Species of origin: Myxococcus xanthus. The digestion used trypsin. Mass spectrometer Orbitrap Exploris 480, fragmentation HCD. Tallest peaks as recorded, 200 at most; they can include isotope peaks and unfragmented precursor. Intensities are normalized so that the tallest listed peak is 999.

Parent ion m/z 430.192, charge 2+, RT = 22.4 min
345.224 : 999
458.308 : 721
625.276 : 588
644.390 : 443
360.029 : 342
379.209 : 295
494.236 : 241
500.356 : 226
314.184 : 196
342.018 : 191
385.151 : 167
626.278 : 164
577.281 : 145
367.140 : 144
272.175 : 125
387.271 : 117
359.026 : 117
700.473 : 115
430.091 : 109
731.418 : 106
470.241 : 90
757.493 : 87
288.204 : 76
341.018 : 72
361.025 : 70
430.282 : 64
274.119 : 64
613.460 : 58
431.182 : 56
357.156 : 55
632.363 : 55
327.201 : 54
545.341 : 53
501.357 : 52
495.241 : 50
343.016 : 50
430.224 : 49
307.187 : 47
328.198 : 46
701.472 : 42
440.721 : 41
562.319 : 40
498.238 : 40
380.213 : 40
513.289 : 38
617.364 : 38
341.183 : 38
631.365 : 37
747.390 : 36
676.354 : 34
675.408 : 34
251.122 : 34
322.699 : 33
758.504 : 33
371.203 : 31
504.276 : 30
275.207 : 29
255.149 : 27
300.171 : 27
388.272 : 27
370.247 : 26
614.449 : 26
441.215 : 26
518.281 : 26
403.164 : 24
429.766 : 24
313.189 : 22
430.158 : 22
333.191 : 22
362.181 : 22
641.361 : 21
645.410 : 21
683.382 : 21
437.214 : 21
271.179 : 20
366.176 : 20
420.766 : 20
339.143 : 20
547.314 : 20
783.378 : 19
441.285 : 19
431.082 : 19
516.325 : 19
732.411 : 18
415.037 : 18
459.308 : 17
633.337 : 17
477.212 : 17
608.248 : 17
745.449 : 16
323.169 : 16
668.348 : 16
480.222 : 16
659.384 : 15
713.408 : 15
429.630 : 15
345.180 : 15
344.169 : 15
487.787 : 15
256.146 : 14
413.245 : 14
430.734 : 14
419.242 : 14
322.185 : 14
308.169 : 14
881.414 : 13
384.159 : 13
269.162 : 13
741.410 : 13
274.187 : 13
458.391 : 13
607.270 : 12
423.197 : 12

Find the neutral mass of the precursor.
858.369 Da; that is (m/z − 1.00728) times 2.

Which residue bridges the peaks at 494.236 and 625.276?
Spacing 131.040 -> methionine (M), residue mass 131.040.

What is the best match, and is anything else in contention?
  SFMDGFR, fairly high, 95%

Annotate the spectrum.
625.276 y5, 379.209 y3, 494.236 y4, 626.278 y5 isotope, 495.241 y4 isotope, 380.213 y3 isotope, 362.181 y3-NH3, 477.212 y4-NH3, 608.248 y5-NH3, 322.185 y2, 607.270 y5-H2O

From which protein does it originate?
Citrate synthase (HNV28_02075, A0A7Y4IEF4), residues 123 to 129; the same sequence is also encoded elsewhere (other genes: 1).

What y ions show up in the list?
y2, y3, y4 and y5.